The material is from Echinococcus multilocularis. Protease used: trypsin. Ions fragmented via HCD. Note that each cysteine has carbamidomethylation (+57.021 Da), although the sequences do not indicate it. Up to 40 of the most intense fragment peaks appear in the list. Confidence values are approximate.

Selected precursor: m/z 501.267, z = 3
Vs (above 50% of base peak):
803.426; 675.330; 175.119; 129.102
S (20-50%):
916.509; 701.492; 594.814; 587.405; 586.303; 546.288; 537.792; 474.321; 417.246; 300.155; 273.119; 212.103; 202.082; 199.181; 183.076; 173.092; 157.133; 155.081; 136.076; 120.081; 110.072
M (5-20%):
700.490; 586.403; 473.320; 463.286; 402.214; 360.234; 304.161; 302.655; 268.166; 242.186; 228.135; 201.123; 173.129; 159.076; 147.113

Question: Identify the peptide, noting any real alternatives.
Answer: EAINSALKEEIER
Certainty: 0.99

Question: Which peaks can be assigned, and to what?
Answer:
175.119	y(1)
304.161	y(2)
417.246	y(3)
546.288	y(4)
675.330	y(5)
803.426	y(6)
402.214	y(6)++
916.509	y(7)
537.792	y(9)++
594.814	y(10)++
586.303	y(10)-NH3++
183.076	b(2)-H2O
173.092	a(2)
159.076	internal SA
202.082	internal NS
228.135	internal IN
242.186	internal LK
273.119	internal NSA